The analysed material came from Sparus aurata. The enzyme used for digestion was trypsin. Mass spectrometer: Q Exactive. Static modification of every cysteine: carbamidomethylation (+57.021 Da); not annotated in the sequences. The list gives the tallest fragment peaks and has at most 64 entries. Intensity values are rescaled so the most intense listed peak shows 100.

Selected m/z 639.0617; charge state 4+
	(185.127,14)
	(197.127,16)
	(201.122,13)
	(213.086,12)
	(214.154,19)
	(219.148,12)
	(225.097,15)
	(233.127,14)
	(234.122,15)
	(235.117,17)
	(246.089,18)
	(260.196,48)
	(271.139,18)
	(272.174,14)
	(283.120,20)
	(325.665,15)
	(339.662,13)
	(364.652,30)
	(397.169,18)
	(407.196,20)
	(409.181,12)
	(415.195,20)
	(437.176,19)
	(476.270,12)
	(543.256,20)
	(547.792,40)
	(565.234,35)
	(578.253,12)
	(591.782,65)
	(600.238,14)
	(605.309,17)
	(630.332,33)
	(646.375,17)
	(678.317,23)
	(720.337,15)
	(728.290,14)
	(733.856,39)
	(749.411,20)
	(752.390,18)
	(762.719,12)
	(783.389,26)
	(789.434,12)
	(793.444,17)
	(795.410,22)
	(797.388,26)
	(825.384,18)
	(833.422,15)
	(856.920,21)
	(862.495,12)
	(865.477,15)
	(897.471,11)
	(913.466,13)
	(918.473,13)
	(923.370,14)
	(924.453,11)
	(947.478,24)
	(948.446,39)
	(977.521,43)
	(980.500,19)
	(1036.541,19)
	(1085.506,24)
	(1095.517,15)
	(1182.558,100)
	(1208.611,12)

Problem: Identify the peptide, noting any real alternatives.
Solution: YPDSHQLFVGNLPHDIDESELK
How sure: firm, 99%

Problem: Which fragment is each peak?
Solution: y10 (1182.56); y10++ (591.78); y2 (260.20); y8 (948.45); y13++ (733.86); int. PDSHQ (565.23); b6++ (364.65); y14++ (783.39); y21+++ (797.39); y9 (1085.51); int. PDSHQL (678.32); y15++ (856.92); y9++ (543.26); int. PDSH (437.18); int. VGN (271.14); y5 (605.31); int. PH (235.12); y7 (833.42); y6 (720.34); int. SH (225.10); b6 (728.29); b5 (600.24); a2 (233.13); y16++ (913.47); int. PD (213.09); int. PHDID (578.25); y4 (476.27)

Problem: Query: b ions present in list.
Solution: b5 and b6.

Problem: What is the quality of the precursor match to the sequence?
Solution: The expected m/z is 639.0619, making the error -0.2 ppm.

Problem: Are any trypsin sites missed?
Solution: Missed cleavages: none.

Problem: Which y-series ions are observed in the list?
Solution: y2, y4, y5, y6, y7, y8, y9, y10, y13, y14, y15, y16 and y21.